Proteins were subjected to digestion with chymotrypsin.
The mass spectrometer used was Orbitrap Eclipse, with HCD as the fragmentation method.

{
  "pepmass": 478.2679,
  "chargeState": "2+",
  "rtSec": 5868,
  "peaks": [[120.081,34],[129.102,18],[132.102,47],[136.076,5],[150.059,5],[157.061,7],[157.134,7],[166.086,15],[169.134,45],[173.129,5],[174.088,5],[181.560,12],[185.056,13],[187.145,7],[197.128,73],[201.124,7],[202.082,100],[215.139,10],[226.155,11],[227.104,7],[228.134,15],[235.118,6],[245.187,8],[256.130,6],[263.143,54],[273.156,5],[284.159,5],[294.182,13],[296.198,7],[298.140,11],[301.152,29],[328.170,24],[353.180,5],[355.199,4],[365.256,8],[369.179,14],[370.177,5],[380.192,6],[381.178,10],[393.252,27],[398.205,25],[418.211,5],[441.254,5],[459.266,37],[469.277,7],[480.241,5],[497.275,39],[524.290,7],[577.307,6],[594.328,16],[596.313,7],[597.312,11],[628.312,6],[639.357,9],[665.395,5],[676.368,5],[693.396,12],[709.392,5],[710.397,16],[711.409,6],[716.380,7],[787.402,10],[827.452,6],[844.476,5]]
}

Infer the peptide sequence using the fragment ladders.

Precursor at m/z 478.2679 and 2+, hence neutral mass 954.521 Da.

Series: y; read from: C-terminus; start: water plus a proton (19.018):
y1 132.102: +113.084 = L/I
y2 263.143: +131.041 = M
y4 459.266: +196.123 = tentatively P + V, order unknown
Remaining mass between the last y ion and MH+: 496.26 = unidentified residues

b ladder, read from the N-terminal end, beginning with a proton (1.007):
b2 202.082: +201.075 = tentatively N + S, order unknown
b3 301.152: +99.070 = V
b4 398.205: +97.053 = P
b5 497.275: +99.070 = V
b6 594.328: +97.053 = P
b7 693.396: +99.068 = V
Delta mass, final b ion to full peptide (MH+ minus water): 244.12 = tentatively F + P, or L/I + M, order unknown

Putting the steps together: (201.075 Da)VPVPVML. This is not a full sequence. Read L as L or I.

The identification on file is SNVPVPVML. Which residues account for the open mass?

201.075 = SN (calculated 201.075)
Calculated mass 954.521 Da; observed 954.521 Da.

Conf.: high, 99%
Marked peaks: 132.102 is y1+; 169.134 is internal VP-CO; 174.088 is a2+; 185.056 is b2-NH3+; 197.128 is internal VP; 202.082 is b2+; 263.143 is y2+; 273.156 is a3+; 294.182 is internal PVP; 296.198 is internal VPV; 301.152 is b3+; 328.170 is internal PVM; 380.192 is b4-H2O+; 381.178 is b4-NH3+; 393.252 is internal VPVP; 398.205 is b4+; 441.254 is y4-H2O+; 459.266 is y4+; 469.277 is a5+; 497.275 is b5+; 524.290 is internal PVPVM; 594.328 is b6+; 676.368 is b7-NH3+; 693.396 is b7+